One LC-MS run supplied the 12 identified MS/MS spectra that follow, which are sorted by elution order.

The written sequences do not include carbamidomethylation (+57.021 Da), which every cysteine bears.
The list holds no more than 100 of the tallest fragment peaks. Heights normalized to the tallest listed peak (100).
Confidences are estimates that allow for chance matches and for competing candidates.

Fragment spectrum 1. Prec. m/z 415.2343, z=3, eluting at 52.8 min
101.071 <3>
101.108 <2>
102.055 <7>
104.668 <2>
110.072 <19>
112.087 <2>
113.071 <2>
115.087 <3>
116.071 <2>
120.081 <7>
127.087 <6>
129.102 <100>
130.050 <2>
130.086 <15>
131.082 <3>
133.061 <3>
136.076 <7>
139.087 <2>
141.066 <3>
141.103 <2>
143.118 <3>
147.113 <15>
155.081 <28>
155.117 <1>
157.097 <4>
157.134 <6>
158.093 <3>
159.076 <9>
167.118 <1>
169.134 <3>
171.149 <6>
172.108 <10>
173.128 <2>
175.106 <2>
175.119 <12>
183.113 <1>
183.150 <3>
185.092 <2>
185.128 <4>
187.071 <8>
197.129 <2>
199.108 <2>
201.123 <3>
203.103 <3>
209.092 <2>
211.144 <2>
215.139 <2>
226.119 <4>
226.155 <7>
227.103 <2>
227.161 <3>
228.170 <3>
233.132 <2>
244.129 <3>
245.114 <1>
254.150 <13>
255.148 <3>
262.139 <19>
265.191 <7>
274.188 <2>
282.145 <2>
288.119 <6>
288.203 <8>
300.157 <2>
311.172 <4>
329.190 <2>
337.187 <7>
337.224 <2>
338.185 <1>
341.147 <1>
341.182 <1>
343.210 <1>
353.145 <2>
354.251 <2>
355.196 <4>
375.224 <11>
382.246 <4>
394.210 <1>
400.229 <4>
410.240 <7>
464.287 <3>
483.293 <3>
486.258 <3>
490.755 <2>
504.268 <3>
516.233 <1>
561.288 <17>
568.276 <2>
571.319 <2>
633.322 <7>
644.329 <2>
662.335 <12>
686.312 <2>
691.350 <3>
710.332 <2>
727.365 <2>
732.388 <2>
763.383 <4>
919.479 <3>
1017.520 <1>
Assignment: VKPGVTTGELDK
Posterior probability: 99%
Calculated mass: 1242.6820 Da | Share of listed intensity explained: 48% | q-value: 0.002 | Measured neutral mass: 1242.681 Da
Fragment ions: y1 (147.113), y2 (262.139), y3 (375.224), y4 (504.268), y5 (561.288), y6 (662.335), y7 (763.383), y9 (919.479), b2 (228.170), b4 (382.246), y1-H2O (129.102), y1-NH3 (130.086), y2-H2O (244.129), y2-NH3 (245.114), y4-H2O (486.258), y6-H2O (644.329), b2-NH3 (211.144), b4-NH3(2+) (183.113), b5-NH3 (464.287), a4 (354.251), int PGV (254.150), int GEL-H2O (282.145), int TGE (288.119), int GEL (300.157), int PGVT (355.196), immonium K (101.108), immonium E (102.055)

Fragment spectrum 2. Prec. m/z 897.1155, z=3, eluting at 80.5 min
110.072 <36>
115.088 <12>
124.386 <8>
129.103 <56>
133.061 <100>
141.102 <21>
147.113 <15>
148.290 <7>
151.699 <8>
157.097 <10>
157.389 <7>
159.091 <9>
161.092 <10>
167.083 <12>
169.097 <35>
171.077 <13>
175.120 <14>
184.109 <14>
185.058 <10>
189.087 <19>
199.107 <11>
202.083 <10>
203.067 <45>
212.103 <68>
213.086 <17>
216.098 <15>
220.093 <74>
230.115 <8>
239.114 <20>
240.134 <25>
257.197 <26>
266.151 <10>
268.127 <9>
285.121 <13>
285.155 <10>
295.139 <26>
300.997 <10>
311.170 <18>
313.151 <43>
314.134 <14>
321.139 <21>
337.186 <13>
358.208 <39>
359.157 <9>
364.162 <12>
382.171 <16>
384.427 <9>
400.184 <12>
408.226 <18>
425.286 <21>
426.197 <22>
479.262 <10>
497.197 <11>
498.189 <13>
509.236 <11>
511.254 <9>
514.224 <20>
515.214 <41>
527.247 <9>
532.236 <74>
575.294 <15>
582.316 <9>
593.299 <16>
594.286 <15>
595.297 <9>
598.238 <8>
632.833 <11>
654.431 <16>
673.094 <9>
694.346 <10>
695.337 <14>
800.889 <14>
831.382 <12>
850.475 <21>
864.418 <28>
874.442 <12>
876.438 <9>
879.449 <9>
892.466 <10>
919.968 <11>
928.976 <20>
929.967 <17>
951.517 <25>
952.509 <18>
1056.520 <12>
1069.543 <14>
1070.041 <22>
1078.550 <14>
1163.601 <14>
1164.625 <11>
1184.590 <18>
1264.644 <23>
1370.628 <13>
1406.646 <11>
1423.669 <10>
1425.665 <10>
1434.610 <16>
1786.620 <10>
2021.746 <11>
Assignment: KKPAPAAADTPDTPGTVHTPTTPNTSN via the M+2 peak
Posterior probability: 90%
Calculated mass: 2686.3198 Da | Share of listed intensity explained: 67% | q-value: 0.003 | Measured neutral mass: 2688.325 Da (M+2 peak)
Fragment ions: y1 (133.061), y2 (220.093), y3 (321.139), y5 (532.236), y8 (831.382), y14 (1423.669), b2 (257.197), b2(2+) (129.103), b4 (425.286), b9 (850.475), b10 (951.517), b12 (1163.601), b13 (1264.644), b13(2+) (632.833), b19(2+) (928.976), b22(2+) (1078.550), y2-H2O (202.083), y2-NH3 (203.067), y5-H2O (514.224), y5-NH3 (515.214), y14-NH3 (1406.646), b19-H2O(2+) (919.968), b22-H2O(2+) (1069.543), b22-NH3(2+) (1070.041), int PA-CO (141.102), int TS-CO (161.092), int PA (169.097), int TS-H2O (171.077), int PN-CO (184.109), int TS (189.087), int TP (199.107), int PN (212.103), int PD (213.086), int NT (216.098), int HT (239.114), int APA (240.134), int PAP (266.151), int TPN-H2O (295.139), int APAA (311.170), int TPN (313.151), int DTP (314.134), int PAPA (337.186), int AADT (359.157), int PNTS (400.184), int PAPAA (408.226), int PAAAD (426.197), int PAPAAA (479.262), int PAAADT (527.247), int PGTVHT (593.299), immonium H (110.072)

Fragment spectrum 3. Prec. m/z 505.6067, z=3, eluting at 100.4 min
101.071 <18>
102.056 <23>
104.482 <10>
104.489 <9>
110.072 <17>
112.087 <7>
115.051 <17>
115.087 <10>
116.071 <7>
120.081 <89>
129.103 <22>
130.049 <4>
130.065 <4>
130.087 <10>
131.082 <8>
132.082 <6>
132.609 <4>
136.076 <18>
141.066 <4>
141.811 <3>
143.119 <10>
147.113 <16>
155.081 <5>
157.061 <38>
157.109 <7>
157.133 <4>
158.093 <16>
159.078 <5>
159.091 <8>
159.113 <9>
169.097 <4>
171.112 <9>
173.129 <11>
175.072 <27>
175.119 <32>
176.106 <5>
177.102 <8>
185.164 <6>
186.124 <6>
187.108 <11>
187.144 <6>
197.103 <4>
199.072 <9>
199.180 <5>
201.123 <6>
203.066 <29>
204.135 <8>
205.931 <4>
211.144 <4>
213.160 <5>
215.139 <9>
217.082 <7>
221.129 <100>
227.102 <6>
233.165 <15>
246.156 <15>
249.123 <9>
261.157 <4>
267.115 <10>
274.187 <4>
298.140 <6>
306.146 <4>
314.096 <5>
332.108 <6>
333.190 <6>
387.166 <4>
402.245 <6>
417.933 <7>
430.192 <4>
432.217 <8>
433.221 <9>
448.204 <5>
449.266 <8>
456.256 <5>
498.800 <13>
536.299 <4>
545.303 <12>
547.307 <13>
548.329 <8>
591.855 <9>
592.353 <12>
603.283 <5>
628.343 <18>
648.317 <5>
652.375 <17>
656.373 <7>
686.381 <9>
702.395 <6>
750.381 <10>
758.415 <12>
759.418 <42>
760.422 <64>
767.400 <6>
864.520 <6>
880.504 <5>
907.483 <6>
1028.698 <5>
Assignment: SDESVVLRPEVAGR via the M+1 peak
Posterior probability: 99%
Calculated mass: 1512.7896 Da | Share of listed intensity explained: 20% | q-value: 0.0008 | Measured neutral mass: 1513.798 Da (M+1 peak)
Fragment ions: y1 (175.119), y4 (402.245), y6 (628.343), y8(2+) (449.266), y9(2+) (498.800), y10(2+) (548.329), y11(2+) (591.855), y12(2+) (656.373), b2 (203.066), b3 (332.108), y1-H2O (157.109), y1-NH3 (158.093), y8-NH3 (880.504), b3-H2O (314.096), a2 (175.072), immonium E (102.056), immonium R-NH3 (112.087), y11(2+)+i (592.353)

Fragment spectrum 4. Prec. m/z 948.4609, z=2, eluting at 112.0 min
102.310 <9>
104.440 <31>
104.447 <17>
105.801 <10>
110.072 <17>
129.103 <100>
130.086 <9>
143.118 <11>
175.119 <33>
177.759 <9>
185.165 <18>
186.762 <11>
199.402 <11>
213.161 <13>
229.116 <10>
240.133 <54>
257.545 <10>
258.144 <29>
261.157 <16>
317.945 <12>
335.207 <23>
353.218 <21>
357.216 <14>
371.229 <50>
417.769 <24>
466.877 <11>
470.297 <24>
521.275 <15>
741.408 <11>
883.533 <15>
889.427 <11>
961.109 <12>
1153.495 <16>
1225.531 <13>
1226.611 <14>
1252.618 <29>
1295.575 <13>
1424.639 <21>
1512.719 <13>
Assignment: EKLVEAAAESSEELM(+15.99)NK via the M+2 peak
Posterior probability: 90%
Calculated mass: 1892.9037 Da | Share of listed intensity explained: 50% | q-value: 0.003 | Measured neutral mass: 1894.907 Da (M+2 peak)
Fragment ions: y2 (261.157), y4 (521.275), y10 (1153.495), y12 (1295.575), y13 (1424.639), b2 (258.144), b3 (371.229), b4 (470.297), b7 (741.408), y1-H2O (129.103), y1-NH3 (130.086), y8-CH4SO (889.427), b2-H2O (240.133), b3-H2O (353.218)

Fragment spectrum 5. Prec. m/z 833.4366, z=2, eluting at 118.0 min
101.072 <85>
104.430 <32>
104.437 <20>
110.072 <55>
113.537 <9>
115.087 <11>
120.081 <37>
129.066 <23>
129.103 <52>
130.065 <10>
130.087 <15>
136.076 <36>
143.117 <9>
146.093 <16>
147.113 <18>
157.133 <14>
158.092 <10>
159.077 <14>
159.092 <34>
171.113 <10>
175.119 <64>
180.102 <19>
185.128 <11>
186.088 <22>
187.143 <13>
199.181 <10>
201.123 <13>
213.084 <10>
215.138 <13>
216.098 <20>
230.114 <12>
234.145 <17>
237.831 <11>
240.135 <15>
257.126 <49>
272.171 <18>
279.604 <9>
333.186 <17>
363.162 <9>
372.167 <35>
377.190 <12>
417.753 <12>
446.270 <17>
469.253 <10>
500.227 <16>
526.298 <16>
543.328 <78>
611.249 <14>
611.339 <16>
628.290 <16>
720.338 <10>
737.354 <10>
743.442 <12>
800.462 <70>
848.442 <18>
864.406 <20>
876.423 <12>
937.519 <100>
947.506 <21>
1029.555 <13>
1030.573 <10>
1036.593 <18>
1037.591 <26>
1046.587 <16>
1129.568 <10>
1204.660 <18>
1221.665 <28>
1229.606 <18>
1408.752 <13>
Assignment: AGQWGQVHGSIPLGTR via the M+2 peak
Posterior probability: 99%
Calculated mass: 1662.8590 Da | Share of listed intensity explained: 58% | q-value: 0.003 | Measured neutral mass: 1664.859 Da (M+2 peak)
Fragment ions: y1 (175.119), y3 (333.186), y4 (446.270), y5 (543.328), y7 (743.442), y8 (800.462), y9 (937.519), y10 (1036.593), y12 (1221.665), y12(2+) (611.339), b2 (129.066), b3 (257.126), b5 (500.227), b6 (628.290), b8 (864.406), y1-NH3 (158.092), y5-NH3 (526.298), y12-NH3 (1204.660), b6-NH3 (611.249), a2 (101.072), int LG-CO (143.117), int GT (159.077), int LG (171.113), int GQ (186.088), int SI (201.123), int GQW (372.167), immonium H (110.072), immonium W (159.092), y10+i (1037.591)

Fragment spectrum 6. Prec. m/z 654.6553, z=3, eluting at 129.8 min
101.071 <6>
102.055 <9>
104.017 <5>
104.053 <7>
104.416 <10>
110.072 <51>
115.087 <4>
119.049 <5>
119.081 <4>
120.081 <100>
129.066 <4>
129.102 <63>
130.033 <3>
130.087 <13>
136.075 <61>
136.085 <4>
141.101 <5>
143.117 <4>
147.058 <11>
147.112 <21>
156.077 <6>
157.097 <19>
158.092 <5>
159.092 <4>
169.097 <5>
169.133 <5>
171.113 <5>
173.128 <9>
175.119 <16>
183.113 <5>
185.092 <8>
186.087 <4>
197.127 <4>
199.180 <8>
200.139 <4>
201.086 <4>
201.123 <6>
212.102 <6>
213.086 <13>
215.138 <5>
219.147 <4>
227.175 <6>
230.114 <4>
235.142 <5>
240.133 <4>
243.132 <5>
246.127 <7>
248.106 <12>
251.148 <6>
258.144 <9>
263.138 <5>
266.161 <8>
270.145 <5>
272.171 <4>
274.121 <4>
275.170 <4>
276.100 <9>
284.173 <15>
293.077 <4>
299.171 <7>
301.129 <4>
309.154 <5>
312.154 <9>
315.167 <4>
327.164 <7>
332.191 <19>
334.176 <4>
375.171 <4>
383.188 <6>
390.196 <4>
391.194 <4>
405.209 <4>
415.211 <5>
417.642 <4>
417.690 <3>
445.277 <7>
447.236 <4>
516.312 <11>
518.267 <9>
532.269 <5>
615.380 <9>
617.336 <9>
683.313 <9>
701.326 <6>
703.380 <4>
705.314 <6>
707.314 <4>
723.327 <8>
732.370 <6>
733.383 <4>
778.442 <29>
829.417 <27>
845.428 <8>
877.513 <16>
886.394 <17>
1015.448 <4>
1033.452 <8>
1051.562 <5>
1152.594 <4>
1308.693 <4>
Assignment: KSEGGYTYFVPDVAYHK via the M+1 peak
Posterior probability: 98%
Calculated mass: 1959.9367 Da | Share of listed intensity explained: 49% | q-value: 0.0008 | Measured neutral mass: 1960.944 Da (M+1 peak)
Fragment ions: y1 (147.112), y2 (284.173), y3 (447.236), y4 (518.267), y5 (617.336), y6 (732.370), y7 (829.417), y7(2+) (415.211), b5(2+) (230.114), b7 (723.327), b8 (886.394), b9 (1033.452), y1-H2O (129.102), y1-NH3 (130.087), y2-H2O (266.161), b3-H2O (327.164), b7-H2O (705.314), b9-H2O (1015.448), int VPD (312.154), int VAY (334.176), int PDVAYH (683.313), immonium E (102.055), immonium H (110.072), immonium F (120.081), immonium Y (136.075)

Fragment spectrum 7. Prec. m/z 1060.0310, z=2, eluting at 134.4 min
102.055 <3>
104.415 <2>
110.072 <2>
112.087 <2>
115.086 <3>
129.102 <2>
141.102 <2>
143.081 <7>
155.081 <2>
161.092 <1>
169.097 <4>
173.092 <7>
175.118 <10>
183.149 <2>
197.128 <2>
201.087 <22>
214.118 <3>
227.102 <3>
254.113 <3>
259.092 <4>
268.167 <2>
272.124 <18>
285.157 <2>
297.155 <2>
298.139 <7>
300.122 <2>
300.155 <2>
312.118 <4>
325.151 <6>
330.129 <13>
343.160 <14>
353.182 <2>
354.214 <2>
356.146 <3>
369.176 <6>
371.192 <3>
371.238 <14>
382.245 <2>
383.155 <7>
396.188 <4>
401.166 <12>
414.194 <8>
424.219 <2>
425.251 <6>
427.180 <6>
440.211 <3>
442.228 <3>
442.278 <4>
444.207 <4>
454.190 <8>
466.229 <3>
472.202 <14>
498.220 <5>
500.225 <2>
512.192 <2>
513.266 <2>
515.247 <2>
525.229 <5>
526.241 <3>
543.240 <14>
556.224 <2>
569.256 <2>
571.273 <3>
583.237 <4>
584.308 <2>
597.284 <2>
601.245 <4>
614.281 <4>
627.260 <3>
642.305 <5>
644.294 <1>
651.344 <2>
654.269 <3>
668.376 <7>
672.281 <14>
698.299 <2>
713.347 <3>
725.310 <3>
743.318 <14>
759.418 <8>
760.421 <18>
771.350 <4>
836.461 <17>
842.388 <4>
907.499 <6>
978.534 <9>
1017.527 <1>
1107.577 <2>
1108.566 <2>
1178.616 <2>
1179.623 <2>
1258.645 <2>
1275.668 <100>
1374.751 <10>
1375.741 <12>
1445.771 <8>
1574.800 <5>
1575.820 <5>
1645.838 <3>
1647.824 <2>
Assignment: AEEAAAEAVPAEAAPAPAEPVR via the M+2 peak
Posterior probability: 98%
Calculated mass: 2116.0437 Da | Share of listed intensity explained: 71% | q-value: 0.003 | Measured neutral mass: 2118.047 Da (M+2 peak)
Fragment ions: y1 (175.118), y3 (371.238), y6 (668.376), y8 (836.461), y9 (907.499), y10 (978.534), y11 (1107.577), y12 (1178.616), y13 (1275.668), y15 (1445.771), y16 (1574.800), y17 (1645.838), b2 (201.087), b3 (330.129), b4 (401.166), b5 (472.202), b6 (543.240), b7 (672.281), b8 (743.318), b9 (842.388), y3-NH3 (354.214), y6-NH3 (651.344), y13-NH3 (1258.645), b3-H2O (312.118), b4-H2O (383.155), b5-H2O (454.190), b6-H2O (525.229), b7-H2O (654.269), b8-H2O (725.310), a2 (173.092), a5 (444.207), a6 (515.247), int AA-CO (115.086), int PA-CO (141.102), int AA (143.081), int PA (169.097), int VP (197.128), int AAA (214.118), int EP (227.102), int EAA-H2O (254.113), int EE (259.092), int AVP (268.167), int EAA (272.124), int PAE (298.139), int EAV (300.155), int EAAA (343.160), int PAEA (369.176), int AEAV (371.192), int PAEAA (440.211), int PAPAE (466.229), immonium E (102.055), immonium R-NH3 (112.087), y12+i (1179.623)

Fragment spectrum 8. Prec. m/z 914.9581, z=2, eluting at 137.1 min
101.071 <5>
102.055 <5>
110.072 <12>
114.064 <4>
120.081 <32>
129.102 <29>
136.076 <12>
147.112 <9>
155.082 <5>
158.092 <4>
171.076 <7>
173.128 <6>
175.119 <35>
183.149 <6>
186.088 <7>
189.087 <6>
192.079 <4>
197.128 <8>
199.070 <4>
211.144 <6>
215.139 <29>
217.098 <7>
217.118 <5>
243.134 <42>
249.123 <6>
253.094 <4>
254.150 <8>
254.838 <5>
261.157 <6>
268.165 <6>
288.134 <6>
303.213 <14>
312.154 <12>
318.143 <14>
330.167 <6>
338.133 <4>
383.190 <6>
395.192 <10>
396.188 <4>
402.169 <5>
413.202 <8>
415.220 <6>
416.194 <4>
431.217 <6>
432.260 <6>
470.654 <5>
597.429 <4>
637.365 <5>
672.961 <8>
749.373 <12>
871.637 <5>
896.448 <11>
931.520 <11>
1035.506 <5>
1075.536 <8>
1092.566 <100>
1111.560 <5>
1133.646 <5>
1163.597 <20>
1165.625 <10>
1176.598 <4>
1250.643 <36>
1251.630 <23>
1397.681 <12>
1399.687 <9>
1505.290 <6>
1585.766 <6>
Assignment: LESTFSAPVFSTEEKR via the M+1 peak
Posterior probability: 99%
Calculated mass: 1826.9050 Da | Share of listed intensity explained: 59% | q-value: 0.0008 | Measured neutral mass: 1827.902 Da (M+1 peak)
Fragment ions: y1 (175.119), y2 (303.213), y3 (432.260), y6 (749.373), y7 (896.448), y9 (1092.566), y10 (1163.597), y11 (1250.643), y12 (1397.681), y14 (1585.766), b2 (243.134), b3 (330.167), b4 (431.217), y1-NH3 (158.092), y9-NH3 (1075.536), b3-H2O (312.154), b4-H2O (413.202), a2 (215.139), int ST-H2O (171.076), int ST (189.087), int PV (197.128), int TF (249.123), int APV (268.165), immonium E (102.055), immonium F (120.081)

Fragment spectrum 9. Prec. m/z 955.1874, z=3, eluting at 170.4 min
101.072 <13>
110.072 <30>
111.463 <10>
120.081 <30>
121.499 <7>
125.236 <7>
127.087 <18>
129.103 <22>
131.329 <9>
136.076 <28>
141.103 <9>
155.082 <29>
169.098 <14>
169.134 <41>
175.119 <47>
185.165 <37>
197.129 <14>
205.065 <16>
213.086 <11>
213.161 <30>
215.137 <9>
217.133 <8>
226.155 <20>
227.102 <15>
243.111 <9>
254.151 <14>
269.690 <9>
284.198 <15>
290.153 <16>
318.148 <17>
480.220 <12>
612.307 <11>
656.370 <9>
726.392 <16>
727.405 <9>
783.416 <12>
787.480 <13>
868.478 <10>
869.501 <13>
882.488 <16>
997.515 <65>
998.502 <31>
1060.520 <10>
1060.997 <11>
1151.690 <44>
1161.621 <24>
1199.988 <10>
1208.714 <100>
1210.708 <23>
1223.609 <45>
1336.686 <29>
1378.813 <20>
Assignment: LVAYAHAGVDPEIM(+15.99)GIGPVPATQAALKR via the M+2 peak
Posterior probability: 90%
Calculated mass: 2860.5269 Da | Share of listed intensity explained: 71% | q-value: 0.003 | Measured neutral mass: 2862.540 Da (M+2 peak)
Fragment ions: y1 (175.119), y7 (787.480), y11 (1151.690), y12 (1208.714), y14 (1378.813), b2 (213.161), b3 (284.198), b7 (726.392), b8 (783.416), b9 (882.488), b10 (997.515), b12 (1223.609), b12(2+) (612.307), b13 (1336.686), a2 (185.165), int GP-CO (127.087), int PA-CO (141.103), int GP (155.082), int PA (169.098), int PV-CO (169.134), int PV (197.129), int M(+15.99)G (205.065), int DP (213.086), int PE (227.102), int GPV (254.151), int IM(+15.99)G (318.148), immonium Q (101.072), immonium H (110.072), immonium Y (136.076)

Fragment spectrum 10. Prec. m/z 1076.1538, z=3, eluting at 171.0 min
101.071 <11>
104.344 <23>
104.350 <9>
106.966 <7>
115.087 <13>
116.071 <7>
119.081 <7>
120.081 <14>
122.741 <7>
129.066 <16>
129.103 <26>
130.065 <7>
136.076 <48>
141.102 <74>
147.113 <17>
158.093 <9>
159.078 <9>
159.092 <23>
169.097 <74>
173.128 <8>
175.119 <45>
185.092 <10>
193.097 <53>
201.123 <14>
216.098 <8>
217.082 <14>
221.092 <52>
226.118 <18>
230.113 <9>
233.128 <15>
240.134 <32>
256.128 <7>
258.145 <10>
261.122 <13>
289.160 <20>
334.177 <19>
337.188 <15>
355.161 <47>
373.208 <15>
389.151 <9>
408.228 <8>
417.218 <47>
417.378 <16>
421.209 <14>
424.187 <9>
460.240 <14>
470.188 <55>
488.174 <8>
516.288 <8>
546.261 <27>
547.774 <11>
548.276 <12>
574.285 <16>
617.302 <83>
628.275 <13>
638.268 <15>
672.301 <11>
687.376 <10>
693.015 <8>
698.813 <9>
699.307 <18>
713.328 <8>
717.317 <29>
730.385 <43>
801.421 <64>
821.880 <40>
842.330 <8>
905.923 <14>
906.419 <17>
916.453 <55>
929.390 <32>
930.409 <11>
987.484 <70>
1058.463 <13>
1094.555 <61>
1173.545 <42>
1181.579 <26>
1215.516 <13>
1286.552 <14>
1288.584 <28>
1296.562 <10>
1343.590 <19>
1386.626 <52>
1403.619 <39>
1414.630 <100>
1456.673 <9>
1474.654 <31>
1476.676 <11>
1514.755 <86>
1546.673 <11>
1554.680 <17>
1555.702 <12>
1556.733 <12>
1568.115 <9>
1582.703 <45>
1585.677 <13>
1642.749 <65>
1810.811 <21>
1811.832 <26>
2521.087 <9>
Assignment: TDTNERPDQTGAGAPAPAADDWADALAEQNR via the M+2 peak
Posterior probability: 99%
Calculated mass: 3223.4402 Da | Share of listed intensity explained: 63% | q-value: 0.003 | Measured neutral mass: 3225.440 Da (M+2 peak)
Fragment ions: y1 (175.119), y2 (289.160), y3 (417.218), y4 (546.261), y5 (617.302), y6 (730.385), y7 (801.421), y8 (916.453), y9 (987.484), y10 (1173.545), y11 (1288.584), y12 (1403.619), y13 (1474.654), y15 (1642.749), y15(2+) (821.880), y17 (1810.811), y17(2+) (905.923), b2 (217.082), b6 (717.317), b8 (929.390), b11 (1215.516), b12 (1286.552), b13 (1343.590), b13(2+) (672.301), b14 (1414.630), b16 (1582.703), y1-NH3 (158.093), y13-H2O (1456.673), b6-H2O (699.307), b14-H2O(2+) (698.813), a14 (1386.626), int GA (129.066), int AP-CO (141.102), int TG (159.078), int AP (169.097), int TN (216.098), int GAP (226.118), int QT (230.113), int APA (240.134), int APAP (337.188), int PAAD (355.161), int PAADD (470.188), int ADDW (488.174), immonium Q (101.071), immonium W (159.092), y17(2+)+i (906.419)

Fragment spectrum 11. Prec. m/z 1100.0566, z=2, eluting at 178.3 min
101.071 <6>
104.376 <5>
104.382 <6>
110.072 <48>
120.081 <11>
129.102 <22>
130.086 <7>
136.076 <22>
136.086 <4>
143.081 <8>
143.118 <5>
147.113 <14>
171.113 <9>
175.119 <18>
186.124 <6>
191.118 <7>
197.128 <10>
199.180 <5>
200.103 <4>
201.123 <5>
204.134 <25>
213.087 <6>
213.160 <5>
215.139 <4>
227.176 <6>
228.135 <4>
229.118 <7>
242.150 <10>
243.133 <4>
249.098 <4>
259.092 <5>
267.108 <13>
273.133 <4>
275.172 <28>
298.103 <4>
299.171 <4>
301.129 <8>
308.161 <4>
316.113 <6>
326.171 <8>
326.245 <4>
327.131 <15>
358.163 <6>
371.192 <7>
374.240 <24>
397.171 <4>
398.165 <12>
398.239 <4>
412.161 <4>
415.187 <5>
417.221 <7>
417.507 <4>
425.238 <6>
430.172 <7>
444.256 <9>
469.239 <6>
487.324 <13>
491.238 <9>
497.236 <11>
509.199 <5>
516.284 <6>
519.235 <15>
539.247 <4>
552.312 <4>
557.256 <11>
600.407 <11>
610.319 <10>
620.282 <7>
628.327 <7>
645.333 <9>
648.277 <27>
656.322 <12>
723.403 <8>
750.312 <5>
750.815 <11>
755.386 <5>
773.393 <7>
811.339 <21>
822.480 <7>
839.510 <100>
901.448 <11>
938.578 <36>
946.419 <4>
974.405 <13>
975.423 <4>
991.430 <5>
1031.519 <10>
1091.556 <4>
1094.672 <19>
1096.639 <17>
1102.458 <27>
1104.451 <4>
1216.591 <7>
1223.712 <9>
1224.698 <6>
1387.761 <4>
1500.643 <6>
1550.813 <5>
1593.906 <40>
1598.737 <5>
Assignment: AFYHEYYQPDNAVLIVAGK via the M+1 peak
Posterior probability: 99%
Calculated mass: 2197.0844 Da | Share of listed intensity explained: 45% | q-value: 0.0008 | Measured neutral mass: 2198.099 Da (M+1 peak)
Fragment ions: y1 (147.113), y2 (204.134), y3 (275.172), y4 (374.240), y5 (487.324), y6 (600.407), y11 (1096.639), y12 (1224.698), y13 (1387.761), y14 (1550.813), b4 (519.235), b5 (648.277), b6 (811.339), b7 (974.405), b8 (1102.458), b12(2+) (750.312), y1-H2O (129.102), y1-NH3 (130.086), y2-H2O (186.124), a2 (191.118), a4 (491.238), a5 (620.282), int VAG (228.135), int VLI (326.245), int PDN (327.131), int PDNA (398.165), int NAVL (398.239), int YHE-H2O (412.161), int YHE (430.172), int PDNAV (497.236), int PDNAVL (610.319), immonium Q (101.071), immonium H (110.072), immonium F (120.081), immonium Y (136.076), b12(2+)+i (750.815)

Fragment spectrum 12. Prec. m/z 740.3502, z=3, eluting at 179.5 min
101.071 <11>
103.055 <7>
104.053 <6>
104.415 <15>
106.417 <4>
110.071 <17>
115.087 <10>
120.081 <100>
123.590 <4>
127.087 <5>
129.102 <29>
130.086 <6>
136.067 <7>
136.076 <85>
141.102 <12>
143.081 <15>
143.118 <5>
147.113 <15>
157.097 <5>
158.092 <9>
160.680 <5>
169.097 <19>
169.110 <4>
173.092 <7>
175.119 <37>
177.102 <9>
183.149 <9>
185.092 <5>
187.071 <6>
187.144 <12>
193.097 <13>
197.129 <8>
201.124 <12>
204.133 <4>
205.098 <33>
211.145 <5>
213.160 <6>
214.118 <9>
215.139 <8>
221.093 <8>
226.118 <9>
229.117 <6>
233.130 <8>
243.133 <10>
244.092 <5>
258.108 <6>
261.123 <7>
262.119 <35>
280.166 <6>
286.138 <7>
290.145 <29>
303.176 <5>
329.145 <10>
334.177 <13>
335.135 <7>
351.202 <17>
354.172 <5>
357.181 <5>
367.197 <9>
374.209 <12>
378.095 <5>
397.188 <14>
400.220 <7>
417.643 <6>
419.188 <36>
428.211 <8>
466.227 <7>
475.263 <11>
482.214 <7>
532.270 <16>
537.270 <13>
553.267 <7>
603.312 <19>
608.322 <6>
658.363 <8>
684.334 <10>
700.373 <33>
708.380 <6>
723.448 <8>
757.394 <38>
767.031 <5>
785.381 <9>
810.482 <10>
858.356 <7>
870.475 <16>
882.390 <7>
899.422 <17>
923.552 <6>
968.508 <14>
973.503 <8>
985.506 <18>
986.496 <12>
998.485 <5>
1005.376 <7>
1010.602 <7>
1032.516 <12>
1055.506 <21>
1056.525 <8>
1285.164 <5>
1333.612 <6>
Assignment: AAADVAEDDM(+15.99)ILDIGPQTAQR via the M+3 peak
Posterior probability: 90%
Calculated mass: 2215.0427 Da | Share of listed intensity explained: 25% | Measured neutral mass: 2218.029 Da (M+3 peak)
Fragment ions: y1 (175.119), y2 (303.176), y3 (374.209), y4 (475.263), y5 (603.312), y6 (700.373), y7 (757.394), y8 (870.475), y9 (985.506), b2 (143.081), b3 (214.118), b4 (329.145), b5 (428.211), b9 (858.356), b10 (1005.376), y1-NH3 (158.092), y3-NH3 (357.181), a2 (115.087), a5 (400.220), int AAD (258.108), int ADV (286.138), int DDM(+15.99) (378.095), immonium Q (101.071), immonium M (104.053)

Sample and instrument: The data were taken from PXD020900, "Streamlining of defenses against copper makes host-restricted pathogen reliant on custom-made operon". This sample is of Bordetella bronchiseptica origin. French press lysis; ultracentrifugation into soluble and insoluble fractions; short SDS-PAGE stacking, one gel slice per sample, in-gel trypsin digestion; nanoLC C18 500 mm, 170 min gradient; Q Exactive HCD top-15 DDA. Sample details: material: cells; medium: Stainer-Scholte medium. Proteins were subjected to digestion with trypsin. Instrument = Q Exactive.